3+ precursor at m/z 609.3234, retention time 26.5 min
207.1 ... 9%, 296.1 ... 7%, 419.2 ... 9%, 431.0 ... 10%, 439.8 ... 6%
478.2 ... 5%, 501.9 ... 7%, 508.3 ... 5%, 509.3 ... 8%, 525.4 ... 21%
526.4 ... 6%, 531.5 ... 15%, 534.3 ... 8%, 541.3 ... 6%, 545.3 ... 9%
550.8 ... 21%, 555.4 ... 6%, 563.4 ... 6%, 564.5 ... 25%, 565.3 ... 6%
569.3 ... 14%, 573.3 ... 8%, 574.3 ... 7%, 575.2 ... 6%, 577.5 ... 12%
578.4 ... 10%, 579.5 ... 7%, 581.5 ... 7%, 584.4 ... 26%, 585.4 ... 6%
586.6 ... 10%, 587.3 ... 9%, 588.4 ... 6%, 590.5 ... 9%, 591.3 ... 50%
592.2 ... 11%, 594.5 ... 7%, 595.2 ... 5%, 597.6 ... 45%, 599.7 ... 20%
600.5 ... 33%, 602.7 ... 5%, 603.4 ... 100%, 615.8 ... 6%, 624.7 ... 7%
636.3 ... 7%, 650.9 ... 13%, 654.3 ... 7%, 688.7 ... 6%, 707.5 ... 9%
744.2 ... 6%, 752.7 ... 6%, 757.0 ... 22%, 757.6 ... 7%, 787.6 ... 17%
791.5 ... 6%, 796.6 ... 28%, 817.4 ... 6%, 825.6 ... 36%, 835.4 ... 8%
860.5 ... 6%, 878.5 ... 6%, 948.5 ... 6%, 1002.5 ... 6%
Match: SFSQKGSLISHQLVHTG [confident, 99%]
Elemental formula: C80H128N24O25; Theoretical neutral mass: 1824.9482 Da; Error: +0.1 ppm; Share of listed intensity explained: 44%; Backbone bonds with an ion: 10 of 16; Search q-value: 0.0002; Order taken from the database: S1-F2, S3-L8
Ions assigned:
654.3	y6
791.5	y7 +H
878.5	y8 +S
439.8	y8^2
796.6	y15^2
531.5	y15^3
835.4	b8
948.5	b9 +I
650.9	b12^2 +SHQ
707.5	b13^2 +L
757.0	b14^2 +V
825.6	b15^2 +H
550.8	b15^3
584.4	b16^3 +T
296.1	y3-H2O
508.3	y5-H2O
636.3	y6-H2O
787.6	y15-H2O^2
207.1	a2 or y4^2
509.3	b10-H2O^2 or y5-NH3
603.4	precursor-H2O^3

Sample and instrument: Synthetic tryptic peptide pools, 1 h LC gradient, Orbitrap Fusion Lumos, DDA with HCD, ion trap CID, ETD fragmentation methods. Conditions of this sample: run type: standard; material: synthetic tryptic peptide pool. Ion dissociation was performed by CID. Fragments were measured at unit resolution, so match them within 0.5 m/z. No biological sample was used; the peptides were synthesised.